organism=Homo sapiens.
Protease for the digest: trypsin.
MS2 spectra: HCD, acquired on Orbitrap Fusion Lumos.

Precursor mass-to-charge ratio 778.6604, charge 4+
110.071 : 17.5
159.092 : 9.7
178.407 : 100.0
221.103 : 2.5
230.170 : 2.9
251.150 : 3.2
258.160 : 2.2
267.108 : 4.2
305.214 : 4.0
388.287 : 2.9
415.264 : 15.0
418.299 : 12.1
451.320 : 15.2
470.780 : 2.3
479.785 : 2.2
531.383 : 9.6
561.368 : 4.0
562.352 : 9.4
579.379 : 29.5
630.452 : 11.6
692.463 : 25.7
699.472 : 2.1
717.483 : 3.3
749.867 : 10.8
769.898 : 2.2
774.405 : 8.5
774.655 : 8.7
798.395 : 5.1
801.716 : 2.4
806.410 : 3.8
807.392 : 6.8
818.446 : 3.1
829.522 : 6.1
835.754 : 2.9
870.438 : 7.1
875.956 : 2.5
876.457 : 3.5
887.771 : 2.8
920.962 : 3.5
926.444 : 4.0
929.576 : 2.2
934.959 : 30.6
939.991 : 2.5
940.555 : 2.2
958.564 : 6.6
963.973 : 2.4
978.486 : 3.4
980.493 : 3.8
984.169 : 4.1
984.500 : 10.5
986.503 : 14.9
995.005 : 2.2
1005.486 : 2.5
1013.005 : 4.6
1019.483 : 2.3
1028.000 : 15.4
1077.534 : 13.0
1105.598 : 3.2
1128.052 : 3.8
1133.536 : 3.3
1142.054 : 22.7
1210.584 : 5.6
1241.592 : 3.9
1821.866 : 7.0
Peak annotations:
110.071	immonium H
159.092	immonium W
305.214	whole tag
415.264	y4++
418.299	b1
451.320	y1
470.780	y5-H2O++
479.785	y5++
531.383	b2
561.368	y2-H2O
562.352	y2-NH3
579.379	y2
630.452	b3
692.463	y3
699.472	b4-H2O
717.483	b4
774.405	p-NH3++++
774.655	p-NH3++++ 13C
829.522	y4
875.956	y11++
876.457	y11++ 13C
939.991	y12++
940.555	y5-H2O
958.564	y5
995.005	y13-H2O++
1105.598	b7
1210.584	b17++
1241.592	y17++
Rank 1: (+304.21)-ILVSC(+57.02)NNQQDLQEWVEHLQK(+304.21) + a sodium ion in place of a proton (+21.982 Da) (site open) (confidence 90%)
Taxon: Homo sapiens